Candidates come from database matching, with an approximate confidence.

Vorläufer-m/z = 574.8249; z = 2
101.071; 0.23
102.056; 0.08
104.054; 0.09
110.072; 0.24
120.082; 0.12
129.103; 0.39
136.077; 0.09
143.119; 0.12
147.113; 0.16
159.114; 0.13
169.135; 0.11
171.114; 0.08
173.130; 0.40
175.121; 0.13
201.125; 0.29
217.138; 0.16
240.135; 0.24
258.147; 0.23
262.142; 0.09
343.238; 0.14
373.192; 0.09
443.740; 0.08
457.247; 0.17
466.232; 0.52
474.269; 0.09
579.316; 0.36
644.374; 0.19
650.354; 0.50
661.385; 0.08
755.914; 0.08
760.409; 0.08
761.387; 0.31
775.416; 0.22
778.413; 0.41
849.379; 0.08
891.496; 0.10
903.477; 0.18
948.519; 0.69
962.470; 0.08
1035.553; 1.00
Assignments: 147.113 [y1], 262.142 [y2], 466.232 [y4], 579.316 [y5], 650.354 [y6], 778.413 [y7], 891.496 [y8], 948.519 [y9], 1035.553 [y10], 201.125 [b2], 258.147 [b3], 129.103 [y1-H2O], 760.409 [y7-H2O], 761.387 [y7-NH3], 240.135 [b3-H2O], 173.130 [a2], 143.119 [GL-CO internal], 171.114 [GL internal], 101.071 [immonium Q], 120.082 [immonium F]
Proposed peptide: ISGLQAIGFDK
ID confidence: 99%
Formula: C52H85N13O16
Monoisotopic mass: 1147.6237 Da
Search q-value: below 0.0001
Taxon: Acididesulfobacillus acetoxydans
Likely co-fragmented peptide: LMQMAVELGR, charge 2, m/z 574.31; its peaks: 175.121 [y1], 373.192 [b3], 474.269 [y4], 644.374 [y6], 775.416 [y7], 903.477 [y8]

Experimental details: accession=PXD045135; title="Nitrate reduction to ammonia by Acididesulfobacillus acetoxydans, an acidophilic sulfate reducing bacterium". Sample: Acididesulfobacillus acetoxydans. For digestion, trypsin was used. How were the spectra acquired? On Orbitrap Exploris 480, using HCD.